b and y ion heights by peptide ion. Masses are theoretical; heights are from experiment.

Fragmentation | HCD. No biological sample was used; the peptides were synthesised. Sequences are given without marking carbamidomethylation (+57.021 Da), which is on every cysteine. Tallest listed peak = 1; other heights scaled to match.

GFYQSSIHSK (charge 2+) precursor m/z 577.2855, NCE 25
147.113 | 0.03 <y1+>
205.097 | 0.24 <b2+>
234.145 | 0.21 <y2+>
368.160 | 0.19 <b3+>
371.204 | 0.19 <y3+>
393.709 | 0.06 <y7++>
475.241 | 1.00 <y8++>
484.288 | 0.07 <y4+>
496.219 | 0.06 <b4+>
548.775 | 0.11 <y9++>
571.320 | 0.23 <y5+>
583.251 | 0.05 <b5+>
658.352 | 0.88 <y6+>
670.283 | 0.01 <b6+>
783.367 | 0.02 <b7+>
786.410 | 0.55 <y7+>
920.426 | 0.14 <b8+>
949.474 | 0.53 <y8+>
1007.458 | 0.04 <b9+>

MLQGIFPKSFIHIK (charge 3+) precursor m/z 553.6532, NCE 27
147.113 | 0.02 <y1+>
245.132 | 0.21 <b2+>
260.197 | 0.06 <y2+>
373.190 | 0.06 <b3+>
397.256 | 0.02 <y3+>
485.298 | 0.11 <y8++>
558.832 | 0.09 <y9++>
615.374 | 0.04 <y10++>
643.885 | 0.48 <y11++>
707.914 | 1.00 <y12++>
744.440 | 0.04 <y6+>
764.456 | 0.51 <y13++>
969.588 | 0.11 <y8+>
1116.656 | 0.05 <y9+>

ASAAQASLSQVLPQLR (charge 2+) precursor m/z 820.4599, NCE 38
159.076 | 0.08 <b2+>
175.119 | 0.23 <y1+>
230.114 | 0.17 <b3+>
288.203 | 0.08 <y2+>
301.151 | 0.19 <b4+>
416.262 | 0.03 <y3+>
429.209 | 0.10 <b5+>
500.246 | 0.05 <b6+>
513.314 | 1.00 <y4+>
626.398 | 0.33 <y5+>
725.467 | 0.21 <y6+>
853.525 | 0.19 <y7+>
915.453 | 0.02 <b10+>
940.557 | 0.61 <y8+>
1053.641 | 0.24 <y9+>
1140.674 | 0.50 <y10+>
1211.711 | 0.45 <y11+>
1339.769 | 0.14 <y12+>
1410.806 | 0.03 <y13+>

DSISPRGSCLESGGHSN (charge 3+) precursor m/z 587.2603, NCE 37
133.061 | 1.00 <y1+>
203.066 | 0.38 <b2+>
220.093 | 0.17 <y2+>
316.150 | 0.06 <b3+>
357.152 | 0.24 <y3+>
403.182 | 0.05 <b4+>
414.173 | 0.10 <y4+>
471.195 | 0.19 <y5+>
558.227 | 0.48 <y6+>
645.293 | 0.08 <b12++>
679.299 | 0.14 <y13++>
687.269 | 0.18 <y7+>
722.815 | 0.35 <y14++>
960.420 | 0.18 <b9+>
1073.504 | 0.07 <b10+>

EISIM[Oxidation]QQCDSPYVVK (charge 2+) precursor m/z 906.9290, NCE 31
147.113 | 0.54 <y1+>
243.134 | 0.25 <b2+>
246.181 | 0.97 <y2+>
330.166 | 0.34 <b3+>
345.250 | 0.39 <y3+>
443.250 | 0.06 <b4+>
508.313 | 0.06 <y4+>
548.261 | 0.05 <y9++>
590.285 | 0.09 <b5+>
605.366 | 0.80 <y5+>
612.290 | 0.03 <y10++>
685.808 | 0.38 <y11++>
692.398 | 0.62 <y6+>
742.350 | 0.10 <y12++>
785.866 | 0.07 <y13++>
807.425 | 0.32 <y7+>
842.408 | 0.04 <y14++>
967.455 | 1.00 <y8+>
1095.514 | 0.67 <y9+>
1208.492 | 0.07 <b10+>
1223.573 | 0.74 <y10+>
1370.608 | 0.68 <y11+>
1483.692 | 0.05 <y12+>
1570.724 | 0.14 <y13+>

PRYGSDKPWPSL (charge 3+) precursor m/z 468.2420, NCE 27
132.102 | 0.48 <y1+>
219.134 | 0.21 <y2+>
254.161 | 0.09 <b2+>
281.143 | 0.04 <b5++>
316.187 | 0.25 <y3+>
338.656 | 0.06 <b6++>
402.704 | 0.06 <b7++>
417.224 | 0.01 <b3+>
451.230 | 0.16 <b8++>
474.246 | 0.03 <b4+>
544.270 | 1.00 <b9++>
561.278 | 0.05 <b5+>
592.796 | 0.16 <b10++>
599.319 | 0.02 <y5+>
636.312 | 0.88 <b11++>
653.333 | 0.02 <y11++>
676.305 | 0.34 <b6+>
804.400 | 0.15 <b7+>
842.441 | 0.01 <y7+>
901.453 | 0.06 <b8+>
1087.532 | 0.02 <b9+>

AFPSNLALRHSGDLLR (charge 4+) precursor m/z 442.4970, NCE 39
175.119 | 1.00 <y1+>
219.113 | 0.07 <b2+>
288.203 | 0.09 <y2+>
399.217 | 0.03 <y7++>
401.287 | 0.25 <y3+>
477.267 | 0.03 <y8++>
533.809 | 0.07 <y9++>
569.328 | 0.15 <y10++>
573.336 | 0.05 <y5+>
625.870 | 0.11 <y11++>
660.367 | 0.09 <y6+>
682.891 | 0.09 <y12++>
726.408 | 0.33 <y13++>
797.426 | 0.10 <y7+>

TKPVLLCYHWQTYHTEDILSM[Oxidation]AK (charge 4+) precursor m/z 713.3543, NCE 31
147.113 | 0.15 <y1+>
218.150 | 0.09 <y2+>
230.150 | 1.00 <b2+>
327.203 | 0.02 <b3+>
365.185 | 0.06 <y3+>
452.217 | 0.17 <y4+>
565.301 | 0.13 <y5+>
580.784 | 0.14 <y10++>
625.961 | 0.02 <y15+++>
662.316 | 0.03 <y11++>
678.385 | 0.11 <y6+>
712.840 | 0.05 <y12++>
713.869 | 0.34 <b11++>
733.659 | 0.06 <y17+++>
771.354 | 0.08 <y18+++>
776.869 | 0.02 <y13++>
793.412 | 0.10 <y7+>
800.400 | 0.07 <b19+++>
809.049 | 0.28 <y19+++>
829.411 | 0.07 <b20+++>
842.071 | 0.09 <y20+++>
869.909 | 0.10 <y14++>
874.422 | 0.77 <y21+++>
922.455 | 0.09 <y8+>
938.438 | 0.10 <y15++>
1019.970 | 0.06 <y16++>
1023.503 | 0.16 <y9+>
1029.499 | 0.05 <b16++>
1087.012 | 0.02 <b17++>
1099.985 | 0.12 <y17++>
1156.527 | 0.11 <y18++>
1160.562 | 0.05 <y10+>
1213.069 | 0.13 <y19++>
1262.604 | 0.03 <y20++>

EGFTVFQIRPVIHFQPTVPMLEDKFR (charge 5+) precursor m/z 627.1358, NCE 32
175.119 | 0.19 <y1+>
187.071 | 0.18 <b2+>
225.645 | 0.10 <y3++>
283.158 | 0.09 <y4++>
322.187 | 0.15 <y2+>
334.140 | 0.05 <b3+>
347.680 | 0.05 <y5++>
404.222 | 0.22 <y6++>
435.187 | 0.02 <b4+>
444.904 | 0.04 <y11+++>
450.282 | 0.23 <y3+>
469.742 | 0.05 <y7++>
518.268 | 1.00 <y8++>
565.309 | 0.39 <y4+>
567.802 | 0.05 <y9++>
582.299 | 0.14 <y14+++>
618.326 | 0.21 <y10++>
666.853 | 0.38 <y11++>
694.352 | 0.68 <y5+>
730.882 | 0.04 <y12++>
737.402 | 0.07 <y18+++>
804.416 | 0.05 <y13++>
807.436 | 0.58 <y6+>
836.454 | 0.05 <b14++>
866.805 | 0.08 <y21+++>
872.946 | 0.06 <y14++>
938.476 | 0.21 <y7+>
982.533 | 0.04 <y24+++>
1035.529 | 0.47 <y8+>
1332.698 | 0.08 <y11+>

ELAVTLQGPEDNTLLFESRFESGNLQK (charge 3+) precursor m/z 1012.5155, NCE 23
147.113 | 0.03 <y1+>
243.134 | 0.09 <b2+>
275.171 | 0.02 <y2+>
314.171 | 0.30 <b3+>
413.239 | 0.16 <b4+>
514.287 | 0.13 <b5+>
627.371 | 0.11 <b6+>
721.357 | 0.04 <y12++>
755.430 | 0.11 <b7+>
812.451 | 0.08 <b8+>
941.987 | 0.05 <y16++>
999.500 | 0.03 <y17++>
1112.548 | 0.33 <y19++>
1141.058 | 1.00 <y20++>
1205.088 | 0.37 <y21++>
1261.630 | 0.24 <y22++>
1312.154 | 0.44 <y23++>
1361.688 | 0.06 <y24++>
1368.664 | 0.03 <b13+>

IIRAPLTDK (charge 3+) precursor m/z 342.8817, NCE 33
147.113 | 1.00 <y1+>
192.142 | 0.11 <b3++>
227.175 | 0.04 <b2+>
227.660 | 0.20 <b4++>
262.140 | 0.67 <y2+>
276.187 | 0.10 <b5++>
287.166 | 0.30 <y5++>
363.187 | 0.54 <y3+>
383.277 | 0.45 <b3+>
400.735 | 0.12 <y7++>
454.314 | 0.59 <b4+>
457.277 | 0.52 <y8++>
476.271 | 0.25 <y4+>
551.366 | 0.48 <b5+>
573.324 | 0.33 <y5+>
644.361 | 0.06 <y6+>

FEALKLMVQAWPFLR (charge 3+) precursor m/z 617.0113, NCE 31
175.119 | 0.08 <y1+>
266.666 | 0.14 <y4++>
277.118 | 0.24 <b2+>
348.155 | 0.14 <b3+>
532.324 | 1.00 <y4+>
694.897 | 0.05 <y11++>
718.404 | 0.30 <y5+>
789.441 | 0.32 <y6+>
917.499 | 0.07 <y7+>
932.527 | 0.08 <b8+>
1016.568 | 0.06 <y8+>
1131.623 | 0.07 <b10+>
1147.608 | 0.06 <y9+>